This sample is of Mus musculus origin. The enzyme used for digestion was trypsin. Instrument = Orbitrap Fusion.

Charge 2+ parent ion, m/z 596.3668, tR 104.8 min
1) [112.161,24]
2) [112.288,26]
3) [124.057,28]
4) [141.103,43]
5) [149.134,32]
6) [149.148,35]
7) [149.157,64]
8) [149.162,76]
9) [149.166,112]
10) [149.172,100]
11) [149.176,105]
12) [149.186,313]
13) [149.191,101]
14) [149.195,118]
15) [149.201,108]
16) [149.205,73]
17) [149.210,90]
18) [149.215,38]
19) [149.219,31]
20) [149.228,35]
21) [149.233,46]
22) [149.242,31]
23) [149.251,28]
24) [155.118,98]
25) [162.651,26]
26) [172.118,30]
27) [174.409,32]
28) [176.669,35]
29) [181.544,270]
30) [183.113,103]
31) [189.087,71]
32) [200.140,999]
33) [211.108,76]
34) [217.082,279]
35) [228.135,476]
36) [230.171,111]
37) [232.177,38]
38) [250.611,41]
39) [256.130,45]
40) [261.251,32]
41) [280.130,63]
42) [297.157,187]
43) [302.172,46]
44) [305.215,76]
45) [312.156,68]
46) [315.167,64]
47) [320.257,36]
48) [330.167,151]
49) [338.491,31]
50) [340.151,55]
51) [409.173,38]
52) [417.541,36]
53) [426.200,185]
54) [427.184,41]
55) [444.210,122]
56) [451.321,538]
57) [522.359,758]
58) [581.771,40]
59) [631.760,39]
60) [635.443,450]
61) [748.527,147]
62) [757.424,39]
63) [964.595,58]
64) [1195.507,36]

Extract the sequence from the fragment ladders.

Precursor (2+) at m/z 596.3668: neutral mass 1190.719 Da.

y ions read from the C-terminal end; the starting point is water plus a proton (19.018):
y1 451.321: +432.303 = K(+304.21)
y2 522.359: +71.038 = A
y3 635.443: +113.084 = L/I
y4 748.527: +113.084 = L/I
y6 964.595: +216.068 = a mass that would fit D + T, or E + S
The last y ion falls 227.13 short of MH+, which corresponds to a mass that would fit A + R, or L/I + N, or Q + V

b series, N-terminal residue first, counted from a proton (1.007):
b2 228.135: +227.128 = a mass that would fit A + R, or L/I + N, or Q + V
b3 315.167: +87.032 = S
b4 444.210: +129.043 = E

That gives [gap 227.128]SELLAK[TMTpro]; these steps do not settle the rest. Any L could be I.

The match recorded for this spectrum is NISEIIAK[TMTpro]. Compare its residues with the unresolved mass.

227.128 Da is NI, whose residues add up to 227.127.
Peptide mass: 1190.720 Da (calculated).

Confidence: secure
Marked peaks: 451.321 y1+, 522.359 y2+, 635.443 y3+, 748.527 y4+, 964.595 y6+, 228.135 b2+, 315.167 b3+, 444.210 b4+, 211.108 b2-NH3+, 297.157 b3-H2O+, 426.200 b4-H2O+, 427.184 b4-NH3+, 200.140 a2+, 189.087 internal-SE-CO, 217.082 internal-SE, 312.156 internal-ISE-H2O, 330.167 internal-ISE, 305.215 cleaved tag